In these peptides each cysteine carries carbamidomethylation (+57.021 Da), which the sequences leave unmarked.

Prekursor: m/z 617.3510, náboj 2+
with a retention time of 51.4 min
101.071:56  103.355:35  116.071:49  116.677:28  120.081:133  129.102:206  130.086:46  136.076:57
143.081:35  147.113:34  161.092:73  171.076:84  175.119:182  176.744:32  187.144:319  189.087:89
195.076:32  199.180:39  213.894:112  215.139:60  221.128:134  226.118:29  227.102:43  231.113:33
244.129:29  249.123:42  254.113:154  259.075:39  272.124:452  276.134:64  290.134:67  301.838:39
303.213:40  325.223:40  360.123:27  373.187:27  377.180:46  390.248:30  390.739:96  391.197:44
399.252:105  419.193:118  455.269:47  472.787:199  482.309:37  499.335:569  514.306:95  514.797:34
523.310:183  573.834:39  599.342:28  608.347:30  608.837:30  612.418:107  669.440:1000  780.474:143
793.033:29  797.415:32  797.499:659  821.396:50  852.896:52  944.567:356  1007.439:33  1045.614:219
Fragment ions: 175.12 y1 +R, 303.21 y2 +K, 499.34 y4 +PV, 612.42 y5 +L, 669.44 y6 +G, 797.50 y7 +Q, 399.25 y7^2, 944.57 y8 +F, 472.79 y8^2, 1045.61 y9 +T, 523.31 y9^2, 573.83 y10^2 +T, 189.09 b2 +ST, 290.13 b3 +T, 482.31 y4-NH3, 780.47 y7-NH3, 390.74 y7-NH3^2, 514.31 y9-H2O^2, 514.80 y9-NH3^2, 171.08 b2-H2O, 272.12 b3-H2O, 419.19 b4-H2O, 161.09 a2, 608.35 precursor-H2O^2, 608.84 precursor-NH3^2, 221.13 internal TF-CO, 231.11 internal TF-H2O, 249.12 internal TF, 276.13 internal FQ, 325.22 internal PVK, 377.18 internal TFQ, 101.07 immonium Q, 120.08 immonium F
Putative peptide: STTFQGLPVKR, 0.99
Mods: none | Chemical formula: C55H92N16O16 | Monoisotopic mass: 1232.6877 Da | Precursor error: -0.2 ppm | Explained intensity: 75% | Bond coverage: 9 of 10 | Protein: Uncharacterized protein (AWC38_SpisGene4292, A0A2B4SPA7) | Neutral mass: 1232.687 Da | Order not shown by the fragments: P8-V9

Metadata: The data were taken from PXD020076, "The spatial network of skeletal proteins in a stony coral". Species of origin: Stylophora pistillata. Recorded for this sample: material: skeleton (cleaned skeletal powder); treatment: BS3 cross-linking; extract: EDTA-soluble skeletal organic matrix. Protease: trypsin. Which instrument? Q Exactive HF.